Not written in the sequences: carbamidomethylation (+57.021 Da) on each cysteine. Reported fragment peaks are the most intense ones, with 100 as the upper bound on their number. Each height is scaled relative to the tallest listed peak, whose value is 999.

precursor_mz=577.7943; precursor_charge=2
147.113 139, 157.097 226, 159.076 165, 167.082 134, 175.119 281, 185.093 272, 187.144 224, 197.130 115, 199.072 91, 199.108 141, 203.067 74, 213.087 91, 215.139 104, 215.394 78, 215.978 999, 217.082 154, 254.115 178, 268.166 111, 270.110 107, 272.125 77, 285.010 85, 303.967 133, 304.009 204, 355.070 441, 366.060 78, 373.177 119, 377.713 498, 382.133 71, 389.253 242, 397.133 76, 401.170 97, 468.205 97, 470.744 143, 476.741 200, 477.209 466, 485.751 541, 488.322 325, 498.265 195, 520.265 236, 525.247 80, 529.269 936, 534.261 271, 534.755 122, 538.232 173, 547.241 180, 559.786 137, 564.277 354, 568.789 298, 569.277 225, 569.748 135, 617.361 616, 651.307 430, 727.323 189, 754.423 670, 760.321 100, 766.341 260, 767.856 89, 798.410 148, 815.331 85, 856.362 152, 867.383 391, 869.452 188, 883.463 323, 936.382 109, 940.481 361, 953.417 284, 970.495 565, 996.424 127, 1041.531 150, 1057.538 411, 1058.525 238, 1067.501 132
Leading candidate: PSSEHEVTLR
How sure: almost certain, 99%
Other contenders: none
Molecular formula: C48H79N15O18
Theoretical neutral mass: 1153.5728 Da
Precursor error: +1.1 ppm
Share of listed intensity explained: 52%
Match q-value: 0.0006
Neutral mass: 1153.574 Da
Cleavage: one end was not made by the enzyme
Order taken from the database: none
Matched peaks: 157.097 a2+; 167.082 b2-H2O+; 175.119 y1+; 185.093 b2+; 187.144 internal TL-CO; 197.130 internal TL-H2O; 199.072 internal SE-H2O; 215.139 internal TL; 217.082 internal SE; 254.115 b3-H2O+; 272.125 b3+; 377.713 y6++; 389.253 y3+; 401.170 b4+; 476.741 y8-H2O++; 485.751 y8++; 488.322 y4+; 520.265 y9-H2O++; 529.269 y9++; 538.232 b5+; 568.789 prec-H2O++; 569.277 prec-NH3++; 617.361 y5+; 754.423 y6+; 766.341 b7+; 867.383 b8+; 883.463 y7+; 970.495 y8+; 1057.538 y9+

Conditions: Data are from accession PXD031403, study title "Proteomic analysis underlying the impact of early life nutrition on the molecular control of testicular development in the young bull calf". The analysed material came from Bos taurus. The sample: material: testes parenchyma. Proteolytic enzyme: trypsin. Spectra were recorded on Q Exactive using HCD fragmentation.